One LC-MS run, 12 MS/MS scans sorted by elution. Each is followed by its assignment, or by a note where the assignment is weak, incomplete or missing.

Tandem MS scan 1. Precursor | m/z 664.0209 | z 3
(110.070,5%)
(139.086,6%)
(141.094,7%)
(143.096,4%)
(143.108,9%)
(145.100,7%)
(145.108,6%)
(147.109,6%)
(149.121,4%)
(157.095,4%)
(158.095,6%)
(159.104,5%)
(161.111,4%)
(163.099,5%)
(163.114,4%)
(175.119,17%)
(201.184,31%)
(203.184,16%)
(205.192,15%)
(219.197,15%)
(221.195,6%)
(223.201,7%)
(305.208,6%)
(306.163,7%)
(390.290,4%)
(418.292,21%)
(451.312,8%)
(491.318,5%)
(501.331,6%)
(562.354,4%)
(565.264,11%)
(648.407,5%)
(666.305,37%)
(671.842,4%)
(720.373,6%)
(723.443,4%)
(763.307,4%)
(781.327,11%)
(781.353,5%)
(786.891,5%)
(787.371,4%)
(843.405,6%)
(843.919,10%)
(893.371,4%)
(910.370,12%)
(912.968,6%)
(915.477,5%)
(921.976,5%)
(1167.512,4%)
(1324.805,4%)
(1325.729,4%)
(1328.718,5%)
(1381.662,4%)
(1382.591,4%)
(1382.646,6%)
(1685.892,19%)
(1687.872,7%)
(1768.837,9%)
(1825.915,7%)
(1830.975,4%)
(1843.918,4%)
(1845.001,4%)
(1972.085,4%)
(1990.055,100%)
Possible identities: {"(+304.21)-LTEK(+304.21)EDTGMAMR": 0.99}
Modifications: an iTRAQ 8-plex tag on the N-terminus and an iTRAQ 8-plex tag on K4
Formula: C69[13C]14H144N22[15N]2O27S2
Intensity explained: 41%
Bonds covered: 8 of 11
Annotation: y1 (175.119) | y2 (306.163) | y5 (565.264) | y6 (666.305) | y7 (781.327) | y8 (910.370) | y9^2 (671.842) | y11^2 (786.891) | b1 (418.292) | y1-NH3 (158.095) | y7-H2O (763.307) | b2-H2O (501.331) | precursor (1990.055)

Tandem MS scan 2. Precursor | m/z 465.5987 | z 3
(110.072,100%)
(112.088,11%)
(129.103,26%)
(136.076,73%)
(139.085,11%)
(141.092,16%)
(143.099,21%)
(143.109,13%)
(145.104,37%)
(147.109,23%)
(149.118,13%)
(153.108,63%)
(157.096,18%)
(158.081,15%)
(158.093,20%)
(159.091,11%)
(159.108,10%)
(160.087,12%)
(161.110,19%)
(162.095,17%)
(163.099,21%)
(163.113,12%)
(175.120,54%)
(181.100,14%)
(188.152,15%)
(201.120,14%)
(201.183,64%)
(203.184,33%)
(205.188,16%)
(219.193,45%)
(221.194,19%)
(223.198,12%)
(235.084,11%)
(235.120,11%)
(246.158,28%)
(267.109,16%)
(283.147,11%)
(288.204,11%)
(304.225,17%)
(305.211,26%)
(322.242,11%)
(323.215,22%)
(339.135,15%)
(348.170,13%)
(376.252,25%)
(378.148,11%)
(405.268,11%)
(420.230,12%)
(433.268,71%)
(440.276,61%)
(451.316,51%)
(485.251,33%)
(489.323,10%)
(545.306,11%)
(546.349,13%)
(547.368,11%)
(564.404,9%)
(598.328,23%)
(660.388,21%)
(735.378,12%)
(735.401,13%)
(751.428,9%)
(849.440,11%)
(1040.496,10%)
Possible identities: {"(+304.21)-QINHIFYR": 0.99}
Modifications: an iTRAQ 8-plex tag on the N-terminus
Formula: C58[13C]7H99N18[15N]O15
Intensity explained: 32%
Bonds covered: 6 of 7
Annotation: y1 (175.120) | y3 (485.251) | y4 (598.328) | y5 (735.401) | y6 (849.440) | b1 (433.268) | b2 (546.349) | b3 (660.388) | y1-NH3 (158.093) | a1 (405.268) | immonium H (110.072) | immonium Y (136.076) | whole tag (305.211)

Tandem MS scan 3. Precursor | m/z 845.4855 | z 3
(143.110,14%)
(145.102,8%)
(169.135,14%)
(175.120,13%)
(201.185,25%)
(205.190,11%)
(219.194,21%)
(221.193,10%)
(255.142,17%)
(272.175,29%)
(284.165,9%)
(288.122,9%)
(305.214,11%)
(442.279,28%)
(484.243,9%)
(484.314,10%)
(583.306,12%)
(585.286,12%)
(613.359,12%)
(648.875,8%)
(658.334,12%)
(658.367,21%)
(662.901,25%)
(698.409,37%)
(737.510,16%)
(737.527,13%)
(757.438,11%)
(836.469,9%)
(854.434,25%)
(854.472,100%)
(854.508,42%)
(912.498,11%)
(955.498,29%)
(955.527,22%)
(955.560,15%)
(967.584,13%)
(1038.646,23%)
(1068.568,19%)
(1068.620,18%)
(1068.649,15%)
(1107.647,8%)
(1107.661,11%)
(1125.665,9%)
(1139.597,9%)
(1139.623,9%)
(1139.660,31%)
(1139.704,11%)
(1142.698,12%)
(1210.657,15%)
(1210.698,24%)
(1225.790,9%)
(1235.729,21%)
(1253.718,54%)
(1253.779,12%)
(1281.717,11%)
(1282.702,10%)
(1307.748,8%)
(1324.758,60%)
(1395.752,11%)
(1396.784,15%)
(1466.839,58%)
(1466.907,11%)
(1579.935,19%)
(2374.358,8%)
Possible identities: {"(+304.21)-K(+304.21)TEASQAAALTPVSEAVPR": 0.99}
Modifications: an iTRAQ 8-plex tag on the N-terminus and an iTRAQ 8-plex tag on K1
Formula: C96[13C]14H188N30[15N]2O35
Intensity explained: 56%
Bonds covered: 13 of 18
Annotation: y1 (175.120) | y2 (272.175) | y4 (442.279) | y8 (854.472) | y9 (955.527) | y10 (1068.620) | y11 (1139.660) | y12 (1210.698) | y13 (1281.717) | b1 (737.510) | b3 (967.584) | b3^2 (484.314) | b4 (1038.646) | b5 (1125.665) | b6 (1253.718) | b7 (1324.758) | b8^2 (698.409) | b9 (1466.839) | b10 (1579.935) | y2-NH3 (255.142) | y8-H2O (836.469) | b5-H2O (1107.661) | b6-H2O (1235.729) | b7-NH3 (1307.748) | int(EAS) (288.122) | int(PVSEA) (484.243) | whole tag (305.214)

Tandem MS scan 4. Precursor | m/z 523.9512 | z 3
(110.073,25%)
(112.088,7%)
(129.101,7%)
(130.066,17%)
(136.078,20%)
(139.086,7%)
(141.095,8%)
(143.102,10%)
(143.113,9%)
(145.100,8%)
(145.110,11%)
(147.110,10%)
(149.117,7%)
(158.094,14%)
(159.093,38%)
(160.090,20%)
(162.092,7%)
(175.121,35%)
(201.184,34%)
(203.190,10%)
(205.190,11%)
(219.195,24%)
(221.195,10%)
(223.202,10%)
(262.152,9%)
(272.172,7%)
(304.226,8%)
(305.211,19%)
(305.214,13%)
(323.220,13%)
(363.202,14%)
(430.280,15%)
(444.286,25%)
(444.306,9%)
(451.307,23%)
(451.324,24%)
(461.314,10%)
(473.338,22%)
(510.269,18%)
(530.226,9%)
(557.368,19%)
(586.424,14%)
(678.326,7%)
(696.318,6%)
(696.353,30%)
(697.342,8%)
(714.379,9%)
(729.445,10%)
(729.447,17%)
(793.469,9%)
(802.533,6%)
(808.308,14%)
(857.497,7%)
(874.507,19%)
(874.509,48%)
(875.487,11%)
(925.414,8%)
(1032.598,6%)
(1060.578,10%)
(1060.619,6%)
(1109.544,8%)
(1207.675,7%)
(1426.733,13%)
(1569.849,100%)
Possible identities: {"(+304.21)-RLAGGDWFTSR": 0.99}
Modifications: an iTRAQ 8-plex tag on the N-terminus
Formula: C63[13C]7H108N21[15N]O19
Intensity explained: 39%
Bonds covered: 7 of 10
Annotation: y1 (175.121) | y2 (262.152) | y3 (363.202) | y4 (510.269) | y5 (696.353) | y8 (925.414) | y10 (1109.544) | b1 (461.314) | b3^2 (323.220) | b6 (874.507) | b7 (1060.578) | b8 (1207.675) | y1-NH3 (158.094) | y5-H2O (678.326) | b2-NH3 (557.368) | a7 (1032.598) | precursor (1569.849) | immonium R-NH3 (112.088) | immonium W (159.093) | whole tag (305.214)

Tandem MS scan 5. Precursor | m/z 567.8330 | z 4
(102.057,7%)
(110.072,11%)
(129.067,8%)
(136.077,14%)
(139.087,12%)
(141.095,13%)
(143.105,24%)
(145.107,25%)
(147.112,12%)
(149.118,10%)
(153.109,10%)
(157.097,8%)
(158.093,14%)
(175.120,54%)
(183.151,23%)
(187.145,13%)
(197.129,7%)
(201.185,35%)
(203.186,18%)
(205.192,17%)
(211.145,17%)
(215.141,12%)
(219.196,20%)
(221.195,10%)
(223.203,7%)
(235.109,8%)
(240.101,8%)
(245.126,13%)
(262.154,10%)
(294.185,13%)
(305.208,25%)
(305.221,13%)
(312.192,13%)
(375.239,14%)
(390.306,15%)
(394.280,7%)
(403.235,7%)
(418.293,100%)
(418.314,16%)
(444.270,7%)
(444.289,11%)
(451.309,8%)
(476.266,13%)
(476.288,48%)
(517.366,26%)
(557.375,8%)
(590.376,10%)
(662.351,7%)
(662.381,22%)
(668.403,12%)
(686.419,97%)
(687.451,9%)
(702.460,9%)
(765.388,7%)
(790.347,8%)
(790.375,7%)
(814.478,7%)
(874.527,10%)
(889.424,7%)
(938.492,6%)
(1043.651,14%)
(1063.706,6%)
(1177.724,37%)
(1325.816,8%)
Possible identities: {"(+304.21)-LVGGK(+304.21)DFEQPLTISR": 0.99}
Modifications: an iTRAQ 8-plex tag on the N-terminus and an iTRAQ 8-plex tag on K5
Formula: C88[13C]14H170N26[15N]2O29
Intensity explained: 45%
Bonds covered: 10 of 14
Annotation: y1 (175.120) | y2 (262.154) | y3 (375.239) | y4 (476.288) | y6 (686.419) | y7 (814.478) | b1 (418.293) | b2 (517.366) | b5 (1063.706) | b7 (1325.816) | y1-NH3 (158.093) | y2-NH3 (245.126) | y6-H2O (668.403) | a1 (390.306) | int(PLT-H2O) (294.185) | int(PLT) (312.192) | int(GGK(+304.21)D) (662.381) | immonium E (102.057)

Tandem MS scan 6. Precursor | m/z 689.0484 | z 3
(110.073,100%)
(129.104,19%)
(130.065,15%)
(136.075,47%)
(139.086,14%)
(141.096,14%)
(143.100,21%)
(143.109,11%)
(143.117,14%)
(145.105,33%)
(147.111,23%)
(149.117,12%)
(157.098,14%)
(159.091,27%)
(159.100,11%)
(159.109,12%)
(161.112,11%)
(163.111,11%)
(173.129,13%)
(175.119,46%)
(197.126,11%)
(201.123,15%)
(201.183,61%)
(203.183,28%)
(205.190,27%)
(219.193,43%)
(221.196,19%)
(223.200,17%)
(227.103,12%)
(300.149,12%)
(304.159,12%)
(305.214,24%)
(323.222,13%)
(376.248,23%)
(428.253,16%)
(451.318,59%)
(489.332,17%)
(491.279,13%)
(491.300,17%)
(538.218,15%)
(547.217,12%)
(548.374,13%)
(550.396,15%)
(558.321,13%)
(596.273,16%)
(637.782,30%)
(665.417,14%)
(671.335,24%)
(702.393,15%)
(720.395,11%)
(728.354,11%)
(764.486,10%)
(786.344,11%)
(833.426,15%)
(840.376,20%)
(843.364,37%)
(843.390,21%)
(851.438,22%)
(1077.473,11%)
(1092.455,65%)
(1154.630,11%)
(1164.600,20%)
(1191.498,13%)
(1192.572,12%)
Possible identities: {"(+304.21)-WQTMIEAHVDVK(+304.21)": 0.99}
Modifications: an iTRAQ 8-plex tag on the N-terminus and an iTRAQ 8-plex tag on K12
Formula: C79[13C]14H149N23[15N]2O25S
Intensity explained: 26%
Bonds covered: 8 of 11
Annotation: y1 (451.318) | y2 (550.396) | y3 (665.417) | y4 (764.486) | b1 (491.300) | b3 (720.395) | b4 (851.438) | b7 (1164.600) | b3-H2O (702.393) | b4-H2O (833.426) | immonium H (110.073) | immonium W (159.091) | whole tag (305.214)

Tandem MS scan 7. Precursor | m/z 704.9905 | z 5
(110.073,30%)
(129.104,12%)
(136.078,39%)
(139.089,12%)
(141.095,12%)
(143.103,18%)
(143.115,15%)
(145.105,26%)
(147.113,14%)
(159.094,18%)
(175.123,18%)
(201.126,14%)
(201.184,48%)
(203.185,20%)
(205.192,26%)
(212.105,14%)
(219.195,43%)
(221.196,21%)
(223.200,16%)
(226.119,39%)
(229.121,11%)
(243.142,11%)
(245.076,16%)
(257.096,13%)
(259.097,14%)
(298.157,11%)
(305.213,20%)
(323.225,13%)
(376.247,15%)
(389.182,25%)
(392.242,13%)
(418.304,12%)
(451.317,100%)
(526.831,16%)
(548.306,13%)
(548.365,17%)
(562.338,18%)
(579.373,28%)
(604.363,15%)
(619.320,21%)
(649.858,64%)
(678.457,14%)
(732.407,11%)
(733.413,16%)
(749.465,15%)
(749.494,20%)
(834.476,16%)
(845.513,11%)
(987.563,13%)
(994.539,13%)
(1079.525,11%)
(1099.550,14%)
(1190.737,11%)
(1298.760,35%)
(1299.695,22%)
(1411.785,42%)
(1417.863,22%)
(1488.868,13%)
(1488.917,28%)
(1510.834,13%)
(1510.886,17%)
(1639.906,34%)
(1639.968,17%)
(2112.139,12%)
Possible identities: {"(+304.21)-SLK(+304.21)DMDLVEVNEAFAPQYLAVQK(+304.21)": 0.90}
Modifications: an iTRAQ 8-plex tag on the N-terminus, an iTRAQ 8-plex tag on K3 and an iTRAQ 8-plex tag on K23
Formula: C138[13C]21H258N37[15N]3O46S
Intensity explained: 32%
Bonds covered: 10 of 22
Annotation: y1 (451.317) | y2 (579.373) | y3 (678.457) | y4 (749.494) | b1 (392.242) | b4^2 (526.831) | b6^2 (649.858) | b7 (1411.785) | b8 (1510.886) | b9 (1639.906) | int(PQY) (389.182) | immonium Y (136.078) | whole tag (305.213)

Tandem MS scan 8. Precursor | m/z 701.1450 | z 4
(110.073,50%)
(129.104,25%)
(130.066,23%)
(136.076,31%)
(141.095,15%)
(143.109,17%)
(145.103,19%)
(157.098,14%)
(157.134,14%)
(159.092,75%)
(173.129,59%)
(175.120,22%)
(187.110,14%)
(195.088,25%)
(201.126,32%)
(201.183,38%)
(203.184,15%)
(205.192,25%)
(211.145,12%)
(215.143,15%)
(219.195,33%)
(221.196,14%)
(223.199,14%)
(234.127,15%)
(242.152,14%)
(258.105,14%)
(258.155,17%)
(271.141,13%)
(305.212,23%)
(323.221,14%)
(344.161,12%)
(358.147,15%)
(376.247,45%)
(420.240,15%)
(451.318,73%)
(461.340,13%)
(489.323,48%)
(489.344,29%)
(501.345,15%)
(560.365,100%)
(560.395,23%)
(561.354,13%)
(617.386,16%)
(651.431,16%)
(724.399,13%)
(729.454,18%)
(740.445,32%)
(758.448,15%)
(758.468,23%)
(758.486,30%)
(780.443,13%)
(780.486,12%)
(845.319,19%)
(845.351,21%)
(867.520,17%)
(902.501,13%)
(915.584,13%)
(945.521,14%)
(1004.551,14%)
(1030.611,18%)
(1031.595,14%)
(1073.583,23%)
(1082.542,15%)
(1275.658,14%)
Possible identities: {"(+304.21)-ALAPTWEQLALGLEHSETVK(+304.21)": 0.99}
Modifications: an iTRAQ 8-plex tag on the N-terminus and an iTRAQ 8-plex tag on K20
Formula: C113[13C]14H205N31[15N]2O37
Intensity explained: 34%
Bonds covered: 10 of 19
Annotation: y1 (451.318) | y3 (651.431) | y4 (780.486) | y5 (867.520) | y6 (1004.551) | b1 (376.247) | b2 (489.344) | b3 (560.365) | b5 (758.468) | b7 (1073.583) | a2 (461.340) | immonium H (110.073) | immonium W (159.092) | whole tag (305.212)

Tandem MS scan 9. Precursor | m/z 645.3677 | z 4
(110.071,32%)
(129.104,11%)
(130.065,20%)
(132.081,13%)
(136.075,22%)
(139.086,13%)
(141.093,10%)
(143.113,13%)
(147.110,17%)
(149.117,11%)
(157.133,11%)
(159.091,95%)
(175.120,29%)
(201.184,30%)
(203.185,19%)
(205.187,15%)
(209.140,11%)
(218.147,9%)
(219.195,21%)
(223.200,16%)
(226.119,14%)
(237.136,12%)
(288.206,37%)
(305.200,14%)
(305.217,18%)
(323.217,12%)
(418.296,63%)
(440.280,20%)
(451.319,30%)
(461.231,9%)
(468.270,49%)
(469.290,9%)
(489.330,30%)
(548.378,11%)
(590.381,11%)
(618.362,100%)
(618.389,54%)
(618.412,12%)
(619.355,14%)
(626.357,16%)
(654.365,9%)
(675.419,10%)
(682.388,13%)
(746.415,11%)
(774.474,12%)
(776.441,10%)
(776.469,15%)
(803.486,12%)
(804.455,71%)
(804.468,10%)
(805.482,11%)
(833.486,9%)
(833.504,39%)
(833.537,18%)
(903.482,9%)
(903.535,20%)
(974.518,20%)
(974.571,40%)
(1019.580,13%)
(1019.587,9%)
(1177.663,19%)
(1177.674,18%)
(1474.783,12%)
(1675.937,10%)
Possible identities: {"(+304.21)-LAEWVAIQSVSAWPEK(+304.21)R": 0.99}
Modifications: an iTRAQ 8-plex tag on the N-terminus and an iTRAQ 8-plex tag on K16
Formula: C105[13C]14H188N30[15N]2O31
Intensity explained: 35%
Bonds covered: 12 of 16
Annotation: y1 (175.120) | y4 (833.504) | y5 (1019.587) | y7 (1177.663) | y9^2 (682.388) | y10^2 (746.415) | y12 (1675.937) | y14^3 (654.365) | b1 (418.296) | b2 (489.330) | b4 (804.455) | b5 (903.535) | b6 (974.571) | y10-NH3 (1474.783) | a3 (590.381) | immonium W (159.091)

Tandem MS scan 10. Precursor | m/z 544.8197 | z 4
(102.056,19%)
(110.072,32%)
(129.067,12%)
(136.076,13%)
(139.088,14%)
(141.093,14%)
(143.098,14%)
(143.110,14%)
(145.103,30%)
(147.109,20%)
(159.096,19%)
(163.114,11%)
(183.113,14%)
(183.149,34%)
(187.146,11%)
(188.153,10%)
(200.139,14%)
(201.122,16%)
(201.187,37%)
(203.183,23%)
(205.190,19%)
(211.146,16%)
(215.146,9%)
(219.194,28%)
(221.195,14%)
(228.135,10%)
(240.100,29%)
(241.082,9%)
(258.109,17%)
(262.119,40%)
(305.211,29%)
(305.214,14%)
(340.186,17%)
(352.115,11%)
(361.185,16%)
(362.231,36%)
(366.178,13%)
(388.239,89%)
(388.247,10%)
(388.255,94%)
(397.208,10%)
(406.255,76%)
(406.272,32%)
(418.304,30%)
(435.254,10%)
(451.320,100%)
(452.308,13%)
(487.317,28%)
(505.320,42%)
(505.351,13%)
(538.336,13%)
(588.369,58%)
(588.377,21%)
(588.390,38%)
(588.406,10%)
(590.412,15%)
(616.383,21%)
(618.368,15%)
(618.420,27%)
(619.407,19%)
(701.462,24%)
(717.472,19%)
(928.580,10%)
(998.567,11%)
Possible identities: {"(+304.21)-TPLEQEVFNLLHK(+304.21)": 0.99}
Modifications: an iTRAQ 8-plex tag on the N-terminus and an iTRAQ 8-plex tag on K13
Formula: C86[13C]14H162N24[15N]2O27
Intensity explained: 22%
Bonds covered: 7 of 12
Annotation: y1 (451.320) | y2 (588.377) | y3 (701.462) | y5 (928.580) | y6^2 (538.336) | y8^3 (435.254) | b1 (406.255) | a3 (588.406) | immonium E (102.056) | immonium H (110.072) | whole tag (305.211)

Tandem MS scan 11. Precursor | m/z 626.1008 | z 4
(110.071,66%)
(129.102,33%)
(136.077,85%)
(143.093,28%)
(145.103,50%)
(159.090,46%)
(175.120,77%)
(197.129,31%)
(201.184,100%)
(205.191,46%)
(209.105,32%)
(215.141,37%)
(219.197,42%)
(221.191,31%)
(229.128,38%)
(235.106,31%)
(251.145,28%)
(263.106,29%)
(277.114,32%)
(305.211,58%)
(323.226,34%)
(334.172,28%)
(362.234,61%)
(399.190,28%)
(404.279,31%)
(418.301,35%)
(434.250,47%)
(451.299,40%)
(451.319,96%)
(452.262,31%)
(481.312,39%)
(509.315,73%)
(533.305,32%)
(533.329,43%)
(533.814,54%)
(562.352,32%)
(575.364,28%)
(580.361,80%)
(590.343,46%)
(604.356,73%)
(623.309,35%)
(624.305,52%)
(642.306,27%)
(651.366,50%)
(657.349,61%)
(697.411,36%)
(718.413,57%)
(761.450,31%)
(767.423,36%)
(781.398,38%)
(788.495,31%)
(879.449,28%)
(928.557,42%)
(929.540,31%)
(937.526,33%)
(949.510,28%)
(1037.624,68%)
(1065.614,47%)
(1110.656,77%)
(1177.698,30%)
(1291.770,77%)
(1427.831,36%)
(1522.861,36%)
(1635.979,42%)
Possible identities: {"(+304.21)-GLEYVAHEGLVTLREELLR": 0.75}
Annotation: y1 (175.120) | y7 (928.557) | y12 (1427.831) | y16^2 (949.510) | b1 (362.234) | b3 (604.356) | b4 (767.423) | b6 (937.526) | y9-H2O (1110.656) | immonium H (110.071) | immonium Y (136.077) | whole tag (305.211)

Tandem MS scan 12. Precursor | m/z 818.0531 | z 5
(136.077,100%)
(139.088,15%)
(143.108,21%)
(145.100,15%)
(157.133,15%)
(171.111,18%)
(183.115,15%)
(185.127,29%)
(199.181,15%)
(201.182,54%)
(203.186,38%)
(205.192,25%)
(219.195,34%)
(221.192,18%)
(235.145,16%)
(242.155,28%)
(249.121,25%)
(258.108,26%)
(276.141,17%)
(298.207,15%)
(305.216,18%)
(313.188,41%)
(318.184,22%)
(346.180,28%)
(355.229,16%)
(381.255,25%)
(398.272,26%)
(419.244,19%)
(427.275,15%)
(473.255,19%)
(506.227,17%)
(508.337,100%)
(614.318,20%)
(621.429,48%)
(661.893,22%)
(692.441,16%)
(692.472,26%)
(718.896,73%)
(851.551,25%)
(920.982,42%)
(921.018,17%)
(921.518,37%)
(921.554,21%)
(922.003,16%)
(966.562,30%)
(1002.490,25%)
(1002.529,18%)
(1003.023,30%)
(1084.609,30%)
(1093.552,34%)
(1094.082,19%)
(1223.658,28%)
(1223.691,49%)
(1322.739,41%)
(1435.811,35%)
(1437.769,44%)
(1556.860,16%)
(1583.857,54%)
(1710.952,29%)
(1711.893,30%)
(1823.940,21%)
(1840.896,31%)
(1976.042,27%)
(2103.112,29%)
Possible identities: {"(+304.21)-NK(+304.21)DQEVNFQEYVTFLGALALIYNDALK(+304.21)G": 0.99}
Modifications: an iTRAQ 8-plex tag on the N-terminus, an iTRAQ 8-plex tag on K2 and an iTRAQ 8-plex tag on K27
Formula: C166[13C]21H293N44[15N]3O54
Intensity explained: 54%
Bonds covered: 14 of 27
Annotation: y2 (508.337) | y3 (621.429) | y4 (692.472) | y6 (921.518) | y7 (1084.609) | b2 (851.551) | b5 (1223.691) | b6 (1322.739) | b6^2 (661.893) | b7^2 (718.896) | b8 (1583.857) | b9 (1711.893) | b10^2 (920.982) | b11^2 (1002.529) | b12 (2103.112) | b10-NH3 (1823.940) | b13-H2O^2 (1093.552) | b13-NH3^2 (1094.082) | b15-H2O^2 (1223.658) | int(AL-CO) (157.133) | int(LG) (171.111) | int(AL) (185.127) | int(TF) (249.121) | int(QE) (258.108) | int(GALA) (313.188) | immonium Y (136.077) | b11^2+i (1003.023)

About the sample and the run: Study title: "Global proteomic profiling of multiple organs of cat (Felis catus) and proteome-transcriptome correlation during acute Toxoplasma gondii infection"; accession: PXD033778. In terms of species, the sample is from Felis catus. Recorded for this sample: time: 7 days post-infection. The proteins underwent trypsin digestion. What were the spectra measured on? TripleTOF 5600.